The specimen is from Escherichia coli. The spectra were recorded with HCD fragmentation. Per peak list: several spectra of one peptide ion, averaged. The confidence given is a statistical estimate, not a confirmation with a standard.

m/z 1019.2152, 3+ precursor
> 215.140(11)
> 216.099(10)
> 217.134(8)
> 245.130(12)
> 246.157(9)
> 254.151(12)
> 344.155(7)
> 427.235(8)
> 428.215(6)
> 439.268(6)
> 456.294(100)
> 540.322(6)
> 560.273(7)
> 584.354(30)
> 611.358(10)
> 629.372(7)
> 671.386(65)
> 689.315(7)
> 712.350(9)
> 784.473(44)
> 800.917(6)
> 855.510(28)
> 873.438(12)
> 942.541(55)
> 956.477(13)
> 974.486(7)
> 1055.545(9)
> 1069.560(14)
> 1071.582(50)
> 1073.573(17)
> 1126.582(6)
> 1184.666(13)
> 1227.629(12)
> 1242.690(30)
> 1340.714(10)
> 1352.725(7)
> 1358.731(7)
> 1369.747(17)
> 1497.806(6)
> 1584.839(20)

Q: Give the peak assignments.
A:
| m/z | ion |
|---|---|
| 246.157 | y2 |
| 456.294 | y4 |
| 584.354 | y5 |
| 671.386 | y6 |
| 784.473 | y7 |
| 855.510 | y8 |
| 942.541 | y9 |
| 1071.582 | y10 |
| 1184.666 | y11 |
| 1369.747 | y13 |
| 1497.806 | y14 |
| 1584.839 | y15 |
| 629.372 | b6 |
| 1358.731 | b13 |
| 439.268 | y4-NH3 |
| 1352.725 | y13-NH3 |
| 254.151 | b3-H2O |
| 611.358 | b6-H2O |
| 1055.545 | b10-H2O |
| 1126.582 | b11-H2O |
| 1227.629 | b12-H2O |
| 1340.714 | b13-H2O |
| 215.140 | int(TL) |
| 216.099 | int(SQ) |
| 217.134 | int(PF-CO) |
| 245.130 | int(PF) |
| 344.155 | int(SQQ) |
| 427.235 | int(QQGL) |
| 428.215 | int(QGLE) |
| 560.273 | int(PFISD) |
| 689.315 | int(PFISDE) |

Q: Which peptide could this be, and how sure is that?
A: ASLPFISDELATLISQQGLESALSQPLAR
Chance of being right: 99%

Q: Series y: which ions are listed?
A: y2, y4, y5, y6, y7, y8, y9, y10, y11, y13, y14 and y15.

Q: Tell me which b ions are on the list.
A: b6 and b13.

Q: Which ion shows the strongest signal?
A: The ion y4 gives the peak at m/z 456.294; it corresponds to the last 4 residues (PLAR), charge 1+.